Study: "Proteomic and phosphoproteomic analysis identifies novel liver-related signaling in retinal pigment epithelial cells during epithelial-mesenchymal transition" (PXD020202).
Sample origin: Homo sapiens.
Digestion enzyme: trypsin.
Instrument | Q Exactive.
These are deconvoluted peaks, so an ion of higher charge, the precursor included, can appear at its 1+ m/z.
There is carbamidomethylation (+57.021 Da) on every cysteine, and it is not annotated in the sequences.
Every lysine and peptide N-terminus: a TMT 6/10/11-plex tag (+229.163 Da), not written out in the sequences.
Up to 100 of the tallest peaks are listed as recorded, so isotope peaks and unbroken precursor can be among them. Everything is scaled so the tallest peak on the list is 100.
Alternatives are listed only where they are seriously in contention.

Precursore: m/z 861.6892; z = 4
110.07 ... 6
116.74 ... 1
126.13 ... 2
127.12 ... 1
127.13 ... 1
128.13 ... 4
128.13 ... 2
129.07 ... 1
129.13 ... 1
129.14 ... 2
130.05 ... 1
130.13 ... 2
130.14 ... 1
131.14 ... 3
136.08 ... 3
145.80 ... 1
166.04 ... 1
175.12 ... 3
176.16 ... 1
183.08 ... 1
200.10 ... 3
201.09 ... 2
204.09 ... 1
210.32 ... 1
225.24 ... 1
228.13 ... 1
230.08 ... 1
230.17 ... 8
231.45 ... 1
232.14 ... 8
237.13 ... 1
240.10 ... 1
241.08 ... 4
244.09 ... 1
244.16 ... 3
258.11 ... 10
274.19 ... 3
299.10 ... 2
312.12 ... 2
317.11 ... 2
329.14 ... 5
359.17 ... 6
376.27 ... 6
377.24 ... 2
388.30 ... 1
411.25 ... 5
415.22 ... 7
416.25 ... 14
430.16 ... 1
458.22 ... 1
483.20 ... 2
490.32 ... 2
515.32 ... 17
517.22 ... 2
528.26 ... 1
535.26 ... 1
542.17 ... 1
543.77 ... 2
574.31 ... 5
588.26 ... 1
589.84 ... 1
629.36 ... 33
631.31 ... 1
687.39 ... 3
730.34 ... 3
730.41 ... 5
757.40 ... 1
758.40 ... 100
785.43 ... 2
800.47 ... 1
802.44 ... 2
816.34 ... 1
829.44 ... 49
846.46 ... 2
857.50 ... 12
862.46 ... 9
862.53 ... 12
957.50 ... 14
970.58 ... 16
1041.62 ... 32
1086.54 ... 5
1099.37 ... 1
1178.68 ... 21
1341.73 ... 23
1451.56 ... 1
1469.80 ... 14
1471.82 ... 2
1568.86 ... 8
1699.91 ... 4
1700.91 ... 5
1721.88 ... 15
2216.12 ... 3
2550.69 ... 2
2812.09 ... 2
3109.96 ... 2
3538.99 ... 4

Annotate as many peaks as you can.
[(110.07, "Imm-H"), (126.13, "reporter ion"), (127.12, "reporter ion"), (127.13, "reporter ion"), (128.13, "reporter ion"), (128.13, "reporter ion"), (129.13, "reporter ion"), (129.14, "reporter ion"), (130.13, "reporter ion"), (130.14, "reporter ion"), (131.14, "reporter ion"), (136.08, "Imm-Y"), (175.12, "y1"), (183.08, "EA-H2O internal"), (200.10, "AQ internal"), (201.09, "EA internal"), (228.13, "NI internal"), (230.08, "DN internal"), (230.17, "intact tag"), (237.13, "HV internal"), (240.10, "QE-H2O internal"), (244.09, "NE internal"), (258.11, "QE internal"), (274.19, "y2"), (299.10, "SDN-H2O internal"), (317.11, "SDN internal"), (329.14, "EAQ internal"), (359.17, "NIM internal"), (411.25, "y3"), (416.25, "b1"), (515.32, "b2"), (528.26, "VQYH internal"), (574.31, "y4"), (589.84, "y10²⁺"), (629.36, "b3"), (687.39, "y5"), (730.41, "a4"), (758.40, "b4"), (800.47, "y6"), (829.44, "b5"), (857.50, "y7"), (957.50, "b6"), (970.58, "y8"), (1041.62, "y9"), (1086.54, "b7"), (1178.68, "y10"), (1341.73, "y11"), (1469.80, "y12"), (1568.86, "y13"), (1699.91, "y14"), (1700.91, "y14 iso1"), (2216.12, "y19")]

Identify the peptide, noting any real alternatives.
WVNEAQEAASSDNIMVQYHALGLLYHVR
Estimated confidence: 99%

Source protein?
Coatomer subunit gamma-1 (COPG1, Q9Y678), residues 177 to 204.

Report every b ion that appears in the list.
b1, b2, b3, b4, b5, b6 and b7.